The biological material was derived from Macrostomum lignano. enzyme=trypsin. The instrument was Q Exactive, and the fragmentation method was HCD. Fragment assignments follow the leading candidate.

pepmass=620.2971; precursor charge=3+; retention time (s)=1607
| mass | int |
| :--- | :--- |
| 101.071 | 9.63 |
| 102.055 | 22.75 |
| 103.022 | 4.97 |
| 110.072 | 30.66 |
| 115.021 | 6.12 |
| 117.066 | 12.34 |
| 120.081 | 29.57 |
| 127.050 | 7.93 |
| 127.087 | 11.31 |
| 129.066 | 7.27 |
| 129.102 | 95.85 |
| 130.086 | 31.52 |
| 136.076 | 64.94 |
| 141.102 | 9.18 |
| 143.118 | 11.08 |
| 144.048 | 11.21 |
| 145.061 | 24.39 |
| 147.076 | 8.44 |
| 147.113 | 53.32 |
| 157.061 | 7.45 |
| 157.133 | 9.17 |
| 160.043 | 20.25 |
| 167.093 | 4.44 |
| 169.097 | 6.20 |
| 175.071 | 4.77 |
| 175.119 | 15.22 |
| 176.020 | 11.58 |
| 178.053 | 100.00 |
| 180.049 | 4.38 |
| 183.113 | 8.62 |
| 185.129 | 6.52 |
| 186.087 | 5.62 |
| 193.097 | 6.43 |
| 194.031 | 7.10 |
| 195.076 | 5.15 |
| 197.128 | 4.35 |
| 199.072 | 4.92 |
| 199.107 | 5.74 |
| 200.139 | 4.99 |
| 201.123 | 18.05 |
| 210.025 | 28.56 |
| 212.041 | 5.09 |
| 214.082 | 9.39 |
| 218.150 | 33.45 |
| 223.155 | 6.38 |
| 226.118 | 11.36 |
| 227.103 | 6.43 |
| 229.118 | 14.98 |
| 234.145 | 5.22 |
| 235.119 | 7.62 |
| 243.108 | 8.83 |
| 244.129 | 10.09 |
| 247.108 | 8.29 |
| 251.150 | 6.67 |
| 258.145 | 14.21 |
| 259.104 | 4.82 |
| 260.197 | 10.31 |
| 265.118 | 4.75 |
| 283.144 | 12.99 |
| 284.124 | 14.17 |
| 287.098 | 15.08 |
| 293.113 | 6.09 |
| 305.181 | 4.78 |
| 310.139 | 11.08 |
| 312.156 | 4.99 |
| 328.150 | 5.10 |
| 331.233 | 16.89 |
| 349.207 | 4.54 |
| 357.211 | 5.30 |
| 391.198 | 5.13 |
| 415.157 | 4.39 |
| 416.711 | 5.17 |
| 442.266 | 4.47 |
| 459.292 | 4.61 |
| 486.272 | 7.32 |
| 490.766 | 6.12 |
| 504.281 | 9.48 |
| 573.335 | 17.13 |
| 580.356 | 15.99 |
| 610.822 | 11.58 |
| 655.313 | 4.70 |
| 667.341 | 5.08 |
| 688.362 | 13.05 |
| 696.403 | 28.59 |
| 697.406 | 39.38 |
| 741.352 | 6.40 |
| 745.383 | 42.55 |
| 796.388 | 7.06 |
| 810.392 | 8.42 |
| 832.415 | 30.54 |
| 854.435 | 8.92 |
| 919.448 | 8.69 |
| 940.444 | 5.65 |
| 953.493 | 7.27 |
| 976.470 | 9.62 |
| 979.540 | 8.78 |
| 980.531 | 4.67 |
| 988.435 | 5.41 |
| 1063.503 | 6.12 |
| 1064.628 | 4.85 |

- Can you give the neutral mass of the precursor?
  1857.869 Da [(m/z − 1.00728) × 3].

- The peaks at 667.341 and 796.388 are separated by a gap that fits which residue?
  That is a gap of 129.047, so it matches glutamate (E) (residue mass 129.043).

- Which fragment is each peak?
  y(1) (147.113), y(2) (218.150), y(3) (331.233), y(4) (459.292), y(5) (573.335), y(6) (688.362), y(7) (745.383), y(8) (832.415), y(8) 2+ (416.711), y(9) (919.448), y(10) (976.470), y(11) (1063.503), b(2) (229.118), b(3) (357.211), b(4) (504.281), b(5) (667.341), b(6) (796.388), b(8) (940.444), y(1)-H2O (129.102), y(1)-NH3 (130.086), y(2)-H2O (200.139), y(4)-NH3 (442.266), b(4)-H2O (486.272), b(4)-NH3 2+ (244.129), a(2) (201.123), int GDN (287.098), int DKF (391.198), int GDNQ (415.157), imm(Q) (101.071), imm(E) (102.055), imm(F) (120.081), imm(Y) (136.076)

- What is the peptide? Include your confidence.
  LDKFYESGSSGDNQLAK (prob. 99%)

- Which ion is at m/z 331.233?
  What appears at m/z 331.233 is y(3), namely the last 3 residues (LAK), charge 1+.

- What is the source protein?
  VWFD domain-containing protein (A0A1I8GGF5), residues 3870 to 3886; it is shared, with other genes numbering 1.

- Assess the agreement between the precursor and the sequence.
  The error is -2.7 ppm, given a calculated m/z of 620.2988.